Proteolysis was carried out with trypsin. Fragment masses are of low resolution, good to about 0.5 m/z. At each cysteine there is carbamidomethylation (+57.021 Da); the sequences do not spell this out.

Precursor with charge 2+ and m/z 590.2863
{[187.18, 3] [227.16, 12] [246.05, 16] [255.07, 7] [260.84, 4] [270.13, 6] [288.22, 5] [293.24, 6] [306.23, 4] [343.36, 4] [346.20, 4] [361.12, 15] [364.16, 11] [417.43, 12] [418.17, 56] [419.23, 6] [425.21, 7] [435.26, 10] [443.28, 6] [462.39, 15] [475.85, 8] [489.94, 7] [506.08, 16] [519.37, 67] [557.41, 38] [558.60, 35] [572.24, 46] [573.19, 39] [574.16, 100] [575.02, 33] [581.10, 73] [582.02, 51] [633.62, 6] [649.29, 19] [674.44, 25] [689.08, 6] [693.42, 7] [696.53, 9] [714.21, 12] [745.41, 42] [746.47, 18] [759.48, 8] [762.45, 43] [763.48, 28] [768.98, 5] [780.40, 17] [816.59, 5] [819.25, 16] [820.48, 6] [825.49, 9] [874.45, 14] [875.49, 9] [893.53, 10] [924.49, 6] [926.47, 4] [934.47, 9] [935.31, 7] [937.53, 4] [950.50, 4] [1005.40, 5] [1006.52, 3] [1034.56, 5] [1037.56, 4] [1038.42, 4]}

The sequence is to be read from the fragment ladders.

The precursor at m/z 590.2863 with charge 2+ has a neutral mass of 1178.558 Da.

In the y series, reading runs from the C-terminus and begins at water plus a proton (19.018):
y2 246.05: +227.03 = a gap, perhaps A + R, or K/Q + V, or L/I + N
y3 361.12: +115.07 = D
y4 418.17: +57.05 = G
y6 674.44: +256.27 = a gap consistent with K/Q + K/Q
y7 745.41: +70.97 = A
y8 874.45: +129.04 = E
y9 1037.56: +163.11 = Y
Difference between MH+ and the last y ion: 142.01 = a gap consistent with A + A

The b ladder begins at 1.007 (a proton) and is read from the N-terminus:
b 306.23: +305.22 = an open gap
b 435.26: +129.03 = E
b 506.08: +70.82 = A
b 649.29: +143.21 = an open gap
b 762.45: +113.16 = L/I
b 819.25: +56.80 = G
b 934.47: +115.22 = D
b 1005.40: +70.93 = A
Whole peptide (MH+, less water) minus the last b ion: 156.15 = R

So far the sequence reads (142.01 Da)YEA(143.21 Da)LGDAR, with masses in place of the unread parts. Any L could be I.

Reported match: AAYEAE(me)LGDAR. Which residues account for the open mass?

Gap 142.01 -> AA (142.074)
Gap 143.21 -> E(me) (143.058)
Peptide mass: 1178.557 Da (calculated).

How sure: 0.90
Assignments: y(2) = 246.05, b(3)-H2O = 288.22, b(3) = 306.23, y(3) = 361.12, y(7)-H2O 2+ = 364.16, y(4) = 418.17, y(4) isotope = 419.23, b(4) = 435.26, b(5) = 506.08, y(9) 2+ = 519.37, parent-H2O 2+ = 581.10, b(6) = 649.29, y(6) = 674.44, y(7) = 745.41, y(7) isotope = 746.47, b(7) = 762.45, b(8) = 819.25, y(8) = 874.45, y(8) isotope = 875.49, b(9) = 934.47, b(9) isotope = 935.31, b(10) = 1005.40, b(10) isotope = 1006.52, y(9) = 1037.56